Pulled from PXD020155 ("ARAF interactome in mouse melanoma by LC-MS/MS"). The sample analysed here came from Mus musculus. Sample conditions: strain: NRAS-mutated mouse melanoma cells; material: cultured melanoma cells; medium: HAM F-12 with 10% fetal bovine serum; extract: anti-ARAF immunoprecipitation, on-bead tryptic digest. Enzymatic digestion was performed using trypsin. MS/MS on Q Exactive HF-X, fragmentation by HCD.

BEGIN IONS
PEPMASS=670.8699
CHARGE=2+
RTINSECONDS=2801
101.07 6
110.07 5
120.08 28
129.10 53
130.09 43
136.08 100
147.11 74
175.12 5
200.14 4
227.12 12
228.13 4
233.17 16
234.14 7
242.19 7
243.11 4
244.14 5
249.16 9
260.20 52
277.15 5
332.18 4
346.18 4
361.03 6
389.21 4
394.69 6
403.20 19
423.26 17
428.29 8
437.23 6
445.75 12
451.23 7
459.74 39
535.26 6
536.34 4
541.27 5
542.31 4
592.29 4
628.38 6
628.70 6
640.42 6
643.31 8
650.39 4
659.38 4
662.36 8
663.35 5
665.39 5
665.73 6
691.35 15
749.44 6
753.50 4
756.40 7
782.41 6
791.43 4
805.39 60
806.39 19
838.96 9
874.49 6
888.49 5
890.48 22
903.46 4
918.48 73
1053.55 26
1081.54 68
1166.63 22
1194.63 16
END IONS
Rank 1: SRYQGVNLYIK
Certainty: 0.99
Molecular formula: C61H97N17O17
Monoisotopic mass: 1339.7248 Da
Mass error: +0.3 ppm
Matched intensity: 79%
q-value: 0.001
Protein match: Polyadenylate-binding protein (Pabpc4, Q6PHQ9)
Protein positions: 289-299
Termini: one end was not made by the enzyme
Interpreted peaks:
- imm. Q, 101.07
- y1-H2O, 129.10
- y1-NH3, 130.09
- imm. Y, 136.08
- y1, 147.11
- internal-NL-CO, 200.14
- b2-NH3, 227.12
- internal-NL, 228.13
- y2-H2O, 242.19
- b2, 244.14
- internal-LY-CO, 249.16
- y2, 260.20
- internal-LY, 277.15
- b6^2, 346.18
- b7-NH3^2, 394.69
- b7^2, 403.20
- y3, 423.26
- b8-NH3^2, 451.23
- b8^2, 459.74
- b4, 535.26
- y4, 536.34
- b9^2, 541.27
- b5, 592.29
- y5, 650.39
- precursor-NH3^2, 662.36
- a6, 663.35
- b6, 691.35
- b7, 805.39
- a8, 890.48
- b8, 918.48
- a9, 1053.55
- b9, 1081.54
- a10, 1166.63
- b10, 1194.63